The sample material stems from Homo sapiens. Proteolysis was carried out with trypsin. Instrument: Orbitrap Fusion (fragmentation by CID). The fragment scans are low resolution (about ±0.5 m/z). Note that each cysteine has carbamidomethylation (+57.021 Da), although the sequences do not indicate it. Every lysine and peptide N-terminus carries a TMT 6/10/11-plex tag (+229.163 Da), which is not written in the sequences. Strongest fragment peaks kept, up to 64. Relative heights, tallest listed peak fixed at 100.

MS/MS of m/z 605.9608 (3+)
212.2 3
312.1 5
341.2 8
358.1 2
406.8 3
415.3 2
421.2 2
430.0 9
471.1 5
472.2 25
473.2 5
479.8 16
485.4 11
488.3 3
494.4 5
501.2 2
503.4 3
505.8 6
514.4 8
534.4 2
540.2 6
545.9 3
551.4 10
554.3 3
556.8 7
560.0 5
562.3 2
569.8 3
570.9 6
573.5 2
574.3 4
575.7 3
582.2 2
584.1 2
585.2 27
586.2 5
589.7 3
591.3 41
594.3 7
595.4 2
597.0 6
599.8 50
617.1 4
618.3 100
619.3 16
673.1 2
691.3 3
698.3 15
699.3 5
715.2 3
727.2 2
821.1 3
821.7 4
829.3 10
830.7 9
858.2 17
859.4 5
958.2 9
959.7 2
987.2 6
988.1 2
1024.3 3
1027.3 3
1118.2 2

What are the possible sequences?
  ATTDPNECLICHR: 0.99

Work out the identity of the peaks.
618.3 b4; 599.8 y9(2+); 585.2 y4; 472.2 y3; 858.2 y6; 619.3 b4 13C; 479.8 b7(2+); 698.3 y5; 551.4 y8(2+); 829.3 b6; 958.2 b7; 430.0 y6(2+); 494.4 y7(2+); 312.1 y2; 473.2 y3 13C; 586.2 y4 13C; 859.4 y6 13C; 699.3 y5 13C; 715.2 b5; 503.4 b3; 415.3 b6(2+)

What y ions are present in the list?
y2, y3, y4, y5, y6, y7, y8 and y9.

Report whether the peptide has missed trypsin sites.
No.

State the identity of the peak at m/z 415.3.
The ion b6(2+) accounts for m/z 415.3: the first 6 residues (ATTDPN), charge 2+.